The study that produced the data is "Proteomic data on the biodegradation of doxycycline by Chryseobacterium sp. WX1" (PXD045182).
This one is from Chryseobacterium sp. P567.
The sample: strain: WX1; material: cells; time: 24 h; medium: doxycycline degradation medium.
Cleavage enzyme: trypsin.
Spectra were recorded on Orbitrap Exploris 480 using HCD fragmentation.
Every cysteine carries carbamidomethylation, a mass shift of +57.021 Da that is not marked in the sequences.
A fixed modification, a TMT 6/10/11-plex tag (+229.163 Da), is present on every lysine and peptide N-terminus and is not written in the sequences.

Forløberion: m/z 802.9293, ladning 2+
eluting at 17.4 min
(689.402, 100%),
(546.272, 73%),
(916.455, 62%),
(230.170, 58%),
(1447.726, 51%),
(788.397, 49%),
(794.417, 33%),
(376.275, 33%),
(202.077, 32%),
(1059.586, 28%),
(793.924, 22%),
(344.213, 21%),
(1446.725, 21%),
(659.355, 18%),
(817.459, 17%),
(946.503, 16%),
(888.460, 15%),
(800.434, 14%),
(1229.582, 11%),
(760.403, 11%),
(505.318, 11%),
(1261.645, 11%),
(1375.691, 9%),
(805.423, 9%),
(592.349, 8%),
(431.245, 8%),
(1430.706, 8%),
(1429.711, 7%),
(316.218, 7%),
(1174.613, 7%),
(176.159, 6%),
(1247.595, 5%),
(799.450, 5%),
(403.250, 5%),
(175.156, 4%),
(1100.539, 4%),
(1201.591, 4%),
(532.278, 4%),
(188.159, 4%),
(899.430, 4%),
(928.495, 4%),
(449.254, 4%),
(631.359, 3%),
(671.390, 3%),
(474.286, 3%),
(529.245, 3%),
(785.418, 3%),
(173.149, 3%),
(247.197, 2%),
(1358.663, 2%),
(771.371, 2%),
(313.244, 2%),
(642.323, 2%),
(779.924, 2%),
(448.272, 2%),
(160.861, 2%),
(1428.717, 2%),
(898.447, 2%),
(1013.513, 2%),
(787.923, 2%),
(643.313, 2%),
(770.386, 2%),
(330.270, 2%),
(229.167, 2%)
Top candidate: NSDLEQPSEK
Probability: 0.99
Next best: nothing close
Modified residues: only the fixed ones
Precursor mass error: -1.2 ppm
Matched intensity: 78%
Identified fragments:
230.170,whole tag
316.218,a1
344.213,b1
376.275,y1
403.250,a2
431.245,b2
505.318,y2
529.245,b3-17
546.272,b3
592.349,y3
631.359,a4
642.323,b4-17
659.355,b4
671.390,y4-18
689.402,y4
760.403,a5
770.386,b5-18
771.371,b5-17
788.397,b5
793.924,prec-18^2+
794.417,prec-17^2+
799.450,y5-18
800.434,y5-17
817.459,y5
888.460,a6
898.447,b6-18
899.430,b6-17
916.455,b6
928.495,y6-18
946.503,y6
1013.513,b7
1059.586,y7
1100.539,b8
1174.613,y8
1201.591,a9
1229.582,b9
1261.645,y9